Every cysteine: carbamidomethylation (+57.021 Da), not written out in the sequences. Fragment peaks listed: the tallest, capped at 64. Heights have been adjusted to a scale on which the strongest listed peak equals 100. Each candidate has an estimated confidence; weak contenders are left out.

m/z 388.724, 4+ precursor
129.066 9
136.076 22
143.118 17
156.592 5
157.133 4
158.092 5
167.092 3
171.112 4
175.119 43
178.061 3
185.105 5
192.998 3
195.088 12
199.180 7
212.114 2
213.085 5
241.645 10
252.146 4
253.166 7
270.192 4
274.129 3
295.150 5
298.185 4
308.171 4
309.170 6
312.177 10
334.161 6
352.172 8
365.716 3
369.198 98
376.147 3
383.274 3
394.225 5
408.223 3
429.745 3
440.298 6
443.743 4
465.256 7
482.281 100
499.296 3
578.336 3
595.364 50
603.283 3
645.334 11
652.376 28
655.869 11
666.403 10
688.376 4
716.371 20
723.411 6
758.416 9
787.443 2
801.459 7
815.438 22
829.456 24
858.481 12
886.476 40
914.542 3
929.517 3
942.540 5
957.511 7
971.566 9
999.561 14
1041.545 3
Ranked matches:
1. AGLLRPDYALLGHR: near certain, 99%
Formula: C70H114N22O18
Explained intensity: 74%
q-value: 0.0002
Source protein: N-acetylmuramoyl-L-alanine amidase (PGLYRP2, Q96PD5)
Position in protein: 510-523
Taxon: Homo sapiens
Labelled peaks:
y1 175.119
y2 312.177
y2++ 156.592
y3 369.198
y3++ 185.105
y4 482.281
y4++ 241.645
y5 595.364
y5++ 298.185
y6 666.403
y7 829.456
y9 1041.545
y11++ 655.869
b2 129.066
b7 723.411
b8 886.476
b8++ 443.743
b9 957.511
y1-NH3 158.092
y2-NH3 295.150
y3-NH3 352.172
y4-NH3 465.256
y5-NH3 578.336
a8 858.481
a9 929.517
int GL-CO 143.118
int GH-CO 167.092
int GL 171.112
int GH 195.088
int PD 213.085
int LR 270.192
int LGH 308.171
int PDY 376.147
int LLR 383.274
int GLLR 440.298
imm(Y) 136.076

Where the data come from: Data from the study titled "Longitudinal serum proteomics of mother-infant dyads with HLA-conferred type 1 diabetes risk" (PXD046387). Sample organism: Homo sapiens. Sample conditions: material: serum; clinical group: HLA-conferred type 1 diabetes risk; time: time of delivery. Cleavage enzyme: trypsin. How were the spectra acquired? On Q Exactive HF, using HCD.